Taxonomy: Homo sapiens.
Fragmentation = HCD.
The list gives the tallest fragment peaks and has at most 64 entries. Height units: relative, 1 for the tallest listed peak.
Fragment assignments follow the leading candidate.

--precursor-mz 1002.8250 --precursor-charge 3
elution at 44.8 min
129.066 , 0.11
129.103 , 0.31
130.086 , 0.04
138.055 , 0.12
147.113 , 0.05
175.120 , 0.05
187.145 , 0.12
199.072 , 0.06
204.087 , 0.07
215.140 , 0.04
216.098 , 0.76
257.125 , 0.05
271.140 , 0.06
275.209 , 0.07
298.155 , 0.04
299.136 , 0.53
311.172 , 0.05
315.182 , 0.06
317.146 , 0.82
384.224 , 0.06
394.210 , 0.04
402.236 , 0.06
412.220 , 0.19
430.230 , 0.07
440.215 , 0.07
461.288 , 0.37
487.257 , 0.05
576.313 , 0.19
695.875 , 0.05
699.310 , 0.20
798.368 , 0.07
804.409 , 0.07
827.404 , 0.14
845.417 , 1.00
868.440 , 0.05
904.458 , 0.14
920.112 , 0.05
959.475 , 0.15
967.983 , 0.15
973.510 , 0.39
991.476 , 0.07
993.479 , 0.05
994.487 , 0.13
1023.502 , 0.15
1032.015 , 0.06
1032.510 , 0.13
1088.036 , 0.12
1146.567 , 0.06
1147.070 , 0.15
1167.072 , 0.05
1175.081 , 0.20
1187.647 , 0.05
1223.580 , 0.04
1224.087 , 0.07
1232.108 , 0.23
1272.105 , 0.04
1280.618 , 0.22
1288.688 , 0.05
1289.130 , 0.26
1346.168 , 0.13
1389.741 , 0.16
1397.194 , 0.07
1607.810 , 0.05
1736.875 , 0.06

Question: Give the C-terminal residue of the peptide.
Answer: Residue: lysine (K).

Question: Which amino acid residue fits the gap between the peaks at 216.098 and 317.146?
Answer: The peaks are 101.048 apart, matching threonine (T) with residue mass 101.048.

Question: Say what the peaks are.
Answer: 129.10: y1-H2O; 130.09: y1-NH3; 147.11: y1; 187.15: TI-CO internal; 199.07: b2-NH3; 215.14: TI internal; 216.10: b2; 257.13: QQ internal; 275.21: y2; 299.14: b3-H2O; 315.18: WK internal; 317.15: b3; 402.24: a4; 412.22: b4-H2O; 430.23: b4; 461.29: y3; 487.26: y8 2+; 576.31: y4; 699.31: PGDDWK internal; 798.37: b8-H2O; 804.41: y14 2+; 827.40: y7-H2O; 845.42: y7; 868.44: y15 2+; 959.48: y17-NH3 2+; 967.98: y17 2+; 973.51: y8; 1023.50: y18-NH3 2+; 1032.02: y18 2+; 1032.51: y18 2+ isotope; 1146.57: y20 2+; 1147.07: y20 2+ isotope; 1175.08: y21 2+; 1187.65: y10; 1223.58: y22-NH3 2+; 1224.09: y22-NH3 2+ isotope; 1232.11: y22 2+; 1280.62: y23-NH3 2+; 1288.69: y11; 1289.13: y23 2+; 1389.74: y12; 1607.81: y14

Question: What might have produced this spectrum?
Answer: TNTINNGTQQQAQSMTTTIKPGDDWKK
Confidence in the match: very strong
Could also be: none in contention

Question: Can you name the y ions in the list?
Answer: y1, y2, y3, y4, y7, y8, y10, y11, y12, y14, y15, y17, y18, y20, y21, y22 and y23.

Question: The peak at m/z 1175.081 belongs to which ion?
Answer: The ion observed at m/z 1175.081 is y21 2+. It represents the last 21 residues (GTQQQAQSMTTTIKPGDDWKK), charge 2+.